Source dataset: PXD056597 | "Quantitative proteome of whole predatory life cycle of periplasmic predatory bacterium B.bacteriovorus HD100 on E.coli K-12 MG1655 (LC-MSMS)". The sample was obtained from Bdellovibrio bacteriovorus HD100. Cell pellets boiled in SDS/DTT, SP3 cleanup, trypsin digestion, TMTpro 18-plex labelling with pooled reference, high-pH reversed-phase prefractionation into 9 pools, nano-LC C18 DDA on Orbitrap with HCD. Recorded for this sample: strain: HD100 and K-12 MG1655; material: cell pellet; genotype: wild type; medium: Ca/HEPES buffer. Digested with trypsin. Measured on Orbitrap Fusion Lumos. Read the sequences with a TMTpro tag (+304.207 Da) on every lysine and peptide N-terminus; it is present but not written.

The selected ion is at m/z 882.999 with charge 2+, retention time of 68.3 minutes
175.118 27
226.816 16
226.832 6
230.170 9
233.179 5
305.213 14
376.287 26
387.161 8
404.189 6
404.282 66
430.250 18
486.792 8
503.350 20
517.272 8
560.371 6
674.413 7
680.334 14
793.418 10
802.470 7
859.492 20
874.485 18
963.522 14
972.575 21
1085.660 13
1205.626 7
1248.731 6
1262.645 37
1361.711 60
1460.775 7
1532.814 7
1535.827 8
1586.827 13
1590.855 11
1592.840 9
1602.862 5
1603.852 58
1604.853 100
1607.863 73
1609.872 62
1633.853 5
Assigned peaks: y1 +R (175.118) | y3 +ND (404.189) | y4 +L (517.272) | y5 +Y (680.334) | y6 +I (793.418) | y8 +GI (963.522) | y10 +NQ (1205.626) | y11 +G (1262.645) | y12 +V (1361.711) | b1 +V (404.282) | b2 +V (503.350) | b3 +G (560.371) | b4 +N (674.413) | b5 +Q (802.470) | b6 +G (859.492) | b7 +I (972.575) | b8 +I (1085.660) | b9 +Y (1248.731) | y3-NH3 (387.161) | a1 (376.287) | prec-NH3²⁺ (874.485) | whole tag (305.213)
Proposed sequence: VVGNQGIIYLNDR (99%)
Mods: only the fixed ones
Intensity explained: 50%
Organism: Bdellovibrio bacteriovorus
Precursor neutral mass: 1763.983 Da